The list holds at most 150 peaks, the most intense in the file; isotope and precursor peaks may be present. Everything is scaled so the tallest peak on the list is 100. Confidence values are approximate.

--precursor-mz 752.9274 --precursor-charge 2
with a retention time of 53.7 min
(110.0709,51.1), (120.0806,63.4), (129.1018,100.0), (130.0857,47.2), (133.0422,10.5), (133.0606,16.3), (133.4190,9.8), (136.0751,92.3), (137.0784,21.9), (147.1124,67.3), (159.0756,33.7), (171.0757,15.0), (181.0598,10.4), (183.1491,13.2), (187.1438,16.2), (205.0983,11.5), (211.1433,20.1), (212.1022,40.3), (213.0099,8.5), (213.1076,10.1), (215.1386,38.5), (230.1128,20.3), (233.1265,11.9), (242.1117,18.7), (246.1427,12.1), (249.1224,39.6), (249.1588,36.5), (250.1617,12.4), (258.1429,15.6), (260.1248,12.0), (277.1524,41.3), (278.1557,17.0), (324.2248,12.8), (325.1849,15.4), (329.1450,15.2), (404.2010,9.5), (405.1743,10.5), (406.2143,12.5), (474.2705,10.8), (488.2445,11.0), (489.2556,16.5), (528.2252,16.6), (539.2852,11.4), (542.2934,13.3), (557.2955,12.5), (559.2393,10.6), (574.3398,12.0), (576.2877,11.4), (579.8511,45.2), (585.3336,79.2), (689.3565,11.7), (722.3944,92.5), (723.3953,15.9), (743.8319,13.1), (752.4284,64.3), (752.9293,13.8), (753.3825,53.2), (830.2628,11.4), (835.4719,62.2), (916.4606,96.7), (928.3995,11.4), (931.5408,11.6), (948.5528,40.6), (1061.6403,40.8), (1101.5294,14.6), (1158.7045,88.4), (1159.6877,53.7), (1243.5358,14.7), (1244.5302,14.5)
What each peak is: 110.07 [immonium H], 129.10 [y1-H2O], 130.09 [y1-NH3], 147.11 [y1], 159.08 [b2], 183.15 [PL-CO internal], 211.14 [PL internal], 242.11 [b3-H2O], 260.12 [b3], 324.22 [PLI internal], 329.15 [b4-H2O], 539.29 [b6-H2O], 557.30 [b6], 579.85 [y11^2+], 585.33 [y6], 722.39 [y7], 723.40 [y7 13C], 752.93 [prec^2+], 835.47 [y8], 931.54 [y9-NH3], 948.55 [y9], 1061.64 [y10], 1158.70 [y11]
Putative peptide: TGTSPLIIHGNGPIK
Certainty: almost certain, 99%
Other possibilities: none close
Modifications: none; Calculated mass: 1503.8409 Da; Share of listed intensity explained: 46%; Cleavages seen: 9 of 14; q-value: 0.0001; Neutral mass: 1503.840 Da

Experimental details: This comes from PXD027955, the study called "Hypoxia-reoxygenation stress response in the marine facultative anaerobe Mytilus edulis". The material is from Mytilus edulis. The sample: material: digestive gland mitochondria; extract: phosphoprotein enrichment; treatment: hypoxia-reoxygenation (10 min anoxia, 15 min reoxygenation). Proteolysis: trypsin. Measurements were performed with Q Exactive as the instrument.